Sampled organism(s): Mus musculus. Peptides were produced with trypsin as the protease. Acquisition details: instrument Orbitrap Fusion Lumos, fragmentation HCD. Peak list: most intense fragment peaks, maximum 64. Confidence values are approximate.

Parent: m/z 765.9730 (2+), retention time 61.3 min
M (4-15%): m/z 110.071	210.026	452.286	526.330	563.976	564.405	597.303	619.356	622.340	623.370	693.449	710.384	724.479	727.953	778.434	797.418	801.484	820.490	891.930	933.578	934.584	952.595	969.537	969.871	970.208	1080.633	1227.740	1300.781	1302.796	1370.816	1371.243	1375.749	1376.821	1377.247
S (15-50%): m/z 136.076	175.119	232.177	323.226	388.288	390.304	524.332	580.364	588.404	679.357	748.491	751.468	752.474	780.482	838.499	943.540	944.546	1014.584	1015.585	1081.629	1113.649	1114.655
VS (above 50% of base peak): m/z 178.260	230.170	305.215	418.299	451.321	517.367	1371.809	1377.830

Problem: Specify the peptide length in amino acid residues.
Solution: It has 8 residues.

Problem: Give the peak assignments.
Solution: 136.08: Imm-Y, 305.22: tag ion, 390.30: a1, 418.30: b1, 451.32: y1, 517.37: b2, 580.36: y2, 588.40: b3, 693.45: y3, 751.47: b4, 780.48: y4, 820.49: b5-H2O, 838.50: b5, 933.58: b6-H2O, 943.54: y5, 1014.58: y6, 1015.59: y6 13C, 1080.63: b7, 1113.65: y7

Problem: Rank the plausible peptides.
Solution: (+304.21)-IVAYSIEK(+304.21)
Estimated confidence: 0.99